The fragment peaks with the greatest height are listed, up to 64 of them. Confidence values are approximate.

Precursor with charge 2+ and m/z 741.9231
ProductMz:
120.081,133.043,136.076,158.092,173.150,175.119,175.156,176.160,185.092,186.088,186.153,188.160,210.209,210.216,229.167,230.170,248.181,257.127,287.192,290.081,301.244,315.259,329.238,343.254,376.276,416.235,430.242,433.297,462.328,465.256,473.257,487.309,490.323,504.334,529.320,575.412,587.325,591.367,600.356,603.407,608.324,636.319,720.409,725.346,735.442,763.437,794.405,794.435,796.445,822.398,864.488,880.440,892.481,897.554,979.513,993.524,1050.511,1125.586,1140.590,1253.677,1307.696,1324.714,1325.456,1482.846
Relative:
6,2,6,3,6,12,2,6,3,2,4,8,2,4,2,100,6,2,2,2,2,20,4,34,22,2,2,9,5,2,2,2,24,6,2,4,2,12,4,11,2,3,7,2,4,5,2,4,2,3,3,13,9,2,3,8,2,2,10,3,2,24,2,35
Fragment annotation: 120.081 [imm. F] | 133.043 [imm. C(cam)] | 230.170 [intact tag] | 315.259 [a1] | 343.254 [b1] | 376.276 [y1] | 462.328 [a2] | 487.309 [y2-17] | 490.323 [b2] | 504.334 [y2] | 575.412 [a3] | 591.367 [y3] | 603.407 [b3] | 720.409 [y4] | 735.442 [a4] | 763.437 [b4] | 864.488 [a5] | 880.440 [y5] | 892.481 [b5] | 979.513 [b6] | 993.524 [y6] | 1140.590 [y7] | 1482.846 [p]
Putative peptide: [TMT6plex]-LFLC[Carbamidomethyl]ESQK[TMT6plex]
Confidence: 99%
PTMs: a TMT 6/10/11-plex tag on the N-terminus, carbamidomethylation on C4 and a TMT 6/10/11-plex tag on K8
Calculated mass: 1481.8318 Da
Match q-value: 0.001
Stretches of unproven order: none

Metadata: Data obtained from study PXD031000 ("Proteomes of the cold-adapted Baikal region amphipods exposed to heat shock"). Recorded for this sample: organism: Eulimnogammarus cyaneus; material: whole body; mixed conditions: heat shock (24.6 °C, 24 h), control 6 °C before and after exposition, pooled reference. The protease used was trypsin. Measured on Q Exactive. Fragment peaks have been charge-reduced to 1+ wherever their charge could be determined.